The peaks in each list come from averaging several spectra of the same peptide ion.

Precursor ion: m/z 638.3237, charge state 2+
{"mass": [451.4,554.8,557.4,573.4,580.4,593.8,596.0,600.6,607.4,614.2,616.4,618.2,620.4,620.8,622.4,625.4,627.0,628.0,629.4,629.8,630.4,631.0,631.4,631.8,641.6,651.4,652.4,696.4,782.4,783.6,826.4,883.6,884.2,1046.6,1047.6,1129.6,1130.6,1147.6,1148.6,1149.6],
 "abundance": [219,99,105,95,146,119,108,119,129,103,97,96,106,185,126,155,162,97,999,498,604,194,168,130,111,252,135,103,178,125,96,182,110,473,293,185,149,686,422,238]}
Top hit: KTYTMAEYLR [very strong]
Mods: none; Theoretical neutral mass: 1274.6329 Da; Matched intensity: 53%; Backbone bonds with an ion: 7 of 9
Fragment matches: 451.4 is y3, 580.4 is y4, 607.4 is b5-H2O, 625.4 is b5, 629.4 is parent-H2O^2+, 651.4 is y5, 652.4 is y5 M+1, 696.4 is b6, 782.4 is y6, 883.6 is y7, 1046.6 is y8, 1047.6 is y8 M+1, 1129.6 is y9-H2O, 1147.6 is y9, 1148.6 is y9 M+1

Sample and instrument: The sample analysed here came from Danio rerio. Fragmented by CID. MS2 resolution: low (0.5 m/z tolerance).